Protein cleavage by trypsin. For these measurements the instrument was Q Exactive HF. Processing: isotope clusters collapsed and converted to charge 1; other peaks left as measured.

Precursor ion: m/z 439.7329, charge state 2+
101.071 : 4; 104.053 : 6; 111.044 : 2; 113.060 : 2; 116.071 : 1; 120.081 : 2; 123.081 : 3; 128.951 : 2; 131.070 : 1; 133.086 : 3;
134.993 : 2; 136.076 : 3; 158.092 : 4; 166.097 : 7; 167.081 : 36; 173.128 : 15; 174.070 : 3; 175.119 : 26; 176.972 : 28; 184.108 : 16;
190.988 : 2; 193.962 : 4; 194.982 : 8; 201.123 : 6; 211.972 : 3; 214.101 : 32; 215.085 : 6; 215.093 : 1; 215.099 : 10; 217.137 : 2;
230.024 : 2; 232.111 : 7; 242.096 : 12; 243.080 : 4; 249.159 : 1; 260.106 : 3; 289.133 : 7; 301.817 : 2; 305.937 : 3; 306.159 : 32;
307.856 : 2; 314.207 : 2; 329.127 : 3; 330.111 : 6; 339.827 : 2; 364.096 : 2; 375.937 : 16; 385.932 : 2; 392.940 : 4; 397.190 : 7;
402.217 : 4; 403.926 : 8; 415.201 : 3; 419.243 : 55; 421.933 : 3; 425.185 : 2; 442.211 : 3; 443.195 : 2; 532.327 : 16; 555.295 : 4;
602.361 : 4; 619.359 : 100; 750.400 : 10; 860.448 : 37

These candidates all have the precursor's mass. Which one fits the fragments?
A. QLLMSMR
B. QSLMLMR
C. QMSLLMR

Select C (QMSLLMR). b and y ions matched: 3 for A, 4 for B and 7 for C.

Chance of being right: 99%
What each peak is:
- 101.071: a1
- 104.053: imm. M
- 158.092: y1-NH3
- 173.128: int(SL-CO)
- 175.119: y1
- 201.123: int(SL)
- 232.111: a2
- 242.096: b2-H2O
- 243.080: b2-NH3
- 260.106: b2
- 289.133: y2-NH3
- 306.159: y2
- 314.207: int(SLL)
- 329.127: b3-H2O
- 330.111: b3-NH3
- 402.217: y3-NH3
- 419.243: y3
- 442.211: b4-H2O
- 443.195: b4-NH3
- 532.327: y4
- 555.295: b5-H2O
- 619.359: y5
- 750.400: y6